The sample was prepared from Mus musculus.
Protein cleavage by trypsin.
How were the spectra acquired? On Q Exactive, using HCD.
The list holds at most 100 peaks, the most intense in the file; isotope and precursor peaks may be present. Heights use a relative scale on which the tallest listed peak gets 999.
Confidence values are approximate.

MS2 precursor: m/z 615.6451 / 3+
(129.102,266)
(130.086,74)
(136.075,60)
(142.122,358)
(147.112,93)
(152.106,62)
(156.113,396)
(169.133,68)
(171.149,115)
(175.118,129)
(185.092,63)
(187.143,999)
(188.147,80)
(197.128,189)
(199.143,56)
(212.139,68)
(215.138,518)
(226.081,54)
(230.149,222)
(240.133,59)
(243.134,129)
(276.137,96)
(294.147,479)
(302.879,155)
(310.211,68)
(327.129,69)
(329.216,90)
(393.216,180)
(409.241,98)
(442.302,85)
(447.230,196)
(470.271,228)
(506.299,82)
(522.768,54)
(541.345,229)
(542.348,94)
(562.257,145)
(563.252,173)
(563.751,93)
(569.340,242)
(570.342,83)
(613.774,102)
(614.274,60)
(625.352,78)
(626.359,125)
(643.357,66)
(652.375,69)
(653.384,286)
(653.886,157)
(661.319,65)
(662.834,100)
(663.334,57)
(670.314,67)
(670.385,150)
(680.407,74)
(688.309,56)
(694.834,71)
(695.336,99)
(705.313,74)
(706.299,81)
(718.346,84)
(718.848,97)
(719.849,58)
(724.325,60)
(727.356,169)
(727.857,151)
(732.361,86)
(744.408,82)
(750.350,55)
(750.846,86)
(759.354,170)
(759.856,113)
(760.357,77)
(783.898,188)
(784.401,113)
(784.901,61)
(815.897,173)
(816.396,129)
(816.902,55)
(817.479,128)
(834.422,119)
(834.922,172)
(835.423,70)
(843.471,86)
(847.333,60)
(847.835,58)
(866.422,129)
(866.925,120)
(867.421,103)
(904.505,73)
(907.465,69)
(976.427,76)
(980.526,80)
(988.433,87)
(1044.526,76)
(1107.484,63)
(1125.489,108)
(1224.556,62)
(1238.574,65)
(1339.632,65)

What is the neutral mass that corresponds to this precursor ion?
The neutral mass is 1843.913 Da, from (m/z − 1.00728) × 3.

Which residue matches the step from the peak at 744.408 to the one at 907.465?
A gap of 163.057 fits tyrosine (Y), residue mass 163.063.

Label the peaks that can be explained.
y1-H2O 129.102
y1-NH3 130.086
imm. Y 136.075
y1 147.112
a2 187.143
a2 M+1 188.147
b2-H2O 197.128
b2 215.138
y2-CH4SO 230.149
y2-H2O 276.137
y2 294.147
b3-H2O 310.211
y3-CH4SO 329.216
y3 393.216
y4-CH4SO 442.302
y4 506.299
y8 2+ 522.768
y5 643.357
y11-CH4SO 2+ 662.834
y11-CH4SO 2+ M+1 663.334
b11 2+ 670.314
y6-CH4SO 680.407
y11 2+ 694.834
y11 2+ M+1 695.336
b12-NH3 2+ 718.346
b12-NH3 2+ M+1 718.848
y12-CH4SO 2+ 727.356
y12-CH4SO 2+ M+1 727.857
y6 744.408
y12-H2O 2+ 750.350
y12-NH3 2+ 750.846
y12 2+ 759.354
y12 2+ M+1 759.856
y12 2+ M+2 760.357
y13-CH4SO 2+ 783.898
y13-CH4SO 2+ M+1 784.401
y13-CH4SO 2+ M+2 784.901
y13 2+ 815.897
y13 2+ M+1 816.396
y13 2+ M+2 816.902
y14-CH4SO 2+ 834.422
y14-CH4SO 2+ M+1 834.922
y14-CH4SO 2+ M+2 835.423
y7-CH4SO 843.471
y14 2+ 866.422
y14 2+ M+1 866.925
y14 2+ M+2 867.421
y7 907.465
y8-CH4SO 980.526
y8 1044.526
b11 1339.632

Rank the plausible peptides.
{"ITIENTEHYTHLVM(ox)K": "99%"}